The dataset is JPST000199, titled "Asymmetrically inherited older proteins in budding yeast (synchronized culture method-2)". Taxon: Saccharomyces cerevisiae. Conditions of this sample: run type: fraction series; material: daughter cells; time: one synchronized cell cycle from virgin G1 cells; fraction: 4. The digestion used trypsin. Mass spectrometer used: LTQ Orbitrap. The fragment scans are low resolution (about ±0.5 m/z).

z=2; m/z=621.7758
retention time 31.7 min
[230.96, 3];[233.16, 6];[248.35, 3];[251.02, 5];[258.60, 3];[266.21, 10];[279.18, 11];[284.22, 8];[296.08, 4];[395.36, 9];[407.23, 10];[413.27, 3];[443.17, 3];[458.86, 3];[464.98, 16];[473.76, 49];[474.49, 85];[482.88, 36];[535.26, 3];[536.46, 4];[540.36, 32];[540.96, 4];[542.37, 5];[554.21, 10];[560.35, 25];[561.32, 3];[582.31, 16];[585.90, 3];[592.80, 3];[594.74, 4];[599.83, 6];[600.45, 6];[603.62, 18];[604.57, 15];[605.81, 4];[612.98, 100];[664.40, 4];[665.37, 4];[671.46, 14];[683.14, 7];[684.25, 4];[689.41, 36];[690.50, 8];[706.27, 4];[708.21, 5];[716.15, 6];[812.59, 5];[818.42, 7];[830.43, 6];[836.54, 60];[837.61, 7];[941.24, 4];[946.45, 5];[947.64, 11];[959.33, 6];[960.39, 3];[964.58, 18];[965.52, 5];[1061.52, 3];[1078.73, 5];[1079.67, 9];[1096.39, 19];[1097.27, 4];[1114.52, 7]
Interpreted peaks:
284.22 → y2
413.27 → y3
560.35 → y4
689.41 → y5
836.54 → y6
964.58 → y7
482.88 → y7²⁺
1079.67 → y8
540.36 → y8²⁺
279.18 → b2
407.23 → b3
554.21 → b4
830.43 → b6
959.33 → b7
1096.39 → b8
266.21 → y2-H2O
395.36 → y3-H2O
542.37 → y4-H2O
671.46 → y5-H2O
818.42 → y6-H2O
946.45 → y7-H2O
473.76 → y7-H2O²⁺
1061.52 → y8-H2O
665.37 → b5-H2O
612.98 → prec-H2O²⁺
561.32 → y4 M+1
690.50 → y5 M+1
837.61 → y6 M+1
960.39 → b7 M+1
965.52 → y7 M+1
1097.27 → b8 M+1
Sequence: YDQFEFEHK (99%)
Mods: none
Elemental formula: C58H75N13O18
Source protein: Alpha-1,3-mannosyltransferase MNN1 (MNN1, P39106)
Organism: Saccharomyces cerevisiae
Residues the ladder does not order: none